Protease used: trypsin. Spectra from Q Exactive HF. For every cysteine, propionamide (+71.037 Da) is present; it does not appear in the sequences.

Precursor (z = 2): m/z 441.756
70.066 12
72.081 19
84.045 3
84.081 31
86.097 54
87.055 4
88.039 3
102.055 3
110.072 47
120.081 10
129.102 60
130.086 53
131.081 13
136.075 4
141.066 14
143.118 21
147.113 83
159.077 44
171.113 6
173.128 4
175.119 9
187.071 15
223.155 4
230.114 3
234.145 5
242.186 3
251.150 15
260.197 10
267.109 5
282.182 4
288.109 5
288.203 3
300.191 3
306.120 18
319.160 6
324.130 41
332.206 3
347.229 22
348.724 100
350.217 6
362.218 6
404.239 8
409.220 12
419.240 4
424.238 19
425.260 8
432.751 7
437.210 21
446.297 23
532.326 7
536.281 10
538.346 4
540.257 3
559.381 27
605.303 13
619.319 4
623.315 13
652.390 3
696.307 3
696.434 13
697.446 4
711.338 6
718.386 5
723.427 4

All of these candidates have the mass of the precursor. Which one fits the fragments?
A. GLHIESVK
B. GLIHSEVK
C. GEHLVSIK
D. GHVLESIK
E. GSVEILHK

C fits best.

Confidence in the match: 99%
Annotated peaks: 72.081 immonium V, 84.045 immonium E-18, 84.081 immonium K-17, 86.097 immonium L/I, 102.055 immonium E, 110.072 immonium H, 129.102 y1-18, 130.086 y1-17, 147.113 y1, 159.077 a2, 187.071 b2, 223.155 internal-HL-28, 242.186 y2-18, 251.150 internal-HL, 260.197 y2, 267.109 internal-EH, 282.182 internal-LVS-18, 300.191 internal-LVS, 306.120 b3-18, 324.130 b3, 347.229 y3, 348.724 y6(2+), 350.217 internal-HLV, 404.239 y7-18(2+), 409.220 a4, 432.751 precursor-18(2+), 437.210 b4, 446.297 y4, 536.281 b5, 559.381 y5, 605.303 b6-18, 623.315 b6, 696.434 y6, 718.386 b7-18